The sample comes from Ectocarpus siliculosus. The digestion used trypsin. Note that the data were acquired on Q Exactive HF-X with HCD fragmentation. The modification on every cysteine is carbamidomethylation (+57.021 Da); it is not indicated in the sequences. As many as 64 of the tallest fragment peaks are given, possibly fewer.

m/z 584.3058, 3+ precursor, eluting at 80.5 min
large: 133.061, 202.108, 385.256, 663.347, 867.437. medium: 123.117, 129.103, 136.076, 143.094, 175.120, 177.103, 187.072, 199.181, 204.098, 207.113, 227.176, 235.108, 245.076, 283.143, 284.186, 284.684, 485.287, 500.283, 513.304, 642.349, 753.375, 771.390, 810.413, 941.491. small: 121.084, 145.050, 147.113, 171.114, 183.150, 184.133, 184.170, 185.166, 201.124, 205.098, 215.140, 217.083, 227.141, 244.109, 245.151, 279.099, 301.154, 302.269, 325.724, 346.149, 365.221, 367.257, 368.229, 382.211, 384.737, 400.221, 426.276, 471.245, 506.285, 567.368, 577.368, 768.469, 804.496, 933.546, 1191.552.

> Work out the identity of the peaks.
175.12: y1; 385.26: y3; 500.28: y4; 663.35: y5; 810.41: y6; 867.44: y7; 301.15: b3; 400.22: b4; 513.30: b5; 642.35: b6; 771.39: b7; 941.49: b9; 471.25: b9++; 368.23: y3-NH3; 283.14: b3-H2O; 382.21: b4-H2O; 753.38: b7-H2O; 171.11: int LG; 177.10: int GF-CO; 205.10: int GF; 279.10: int YD; 136.08: imm Y

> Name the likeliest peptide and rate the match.
DGKVLEELGFYDPIR (confident, 99%)

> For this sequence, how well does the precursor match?
Error in ppm: +1.0 (calculated m/z 584.3052).

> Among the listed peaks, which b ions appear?
b3, b4, b5, b6, b7 and b9.

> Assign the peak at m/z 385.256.
The peak at m/z 385.256 is y3: the last 3 residues (PIR), charge 1+.

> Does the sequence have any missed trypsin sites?
1 missed, following K3.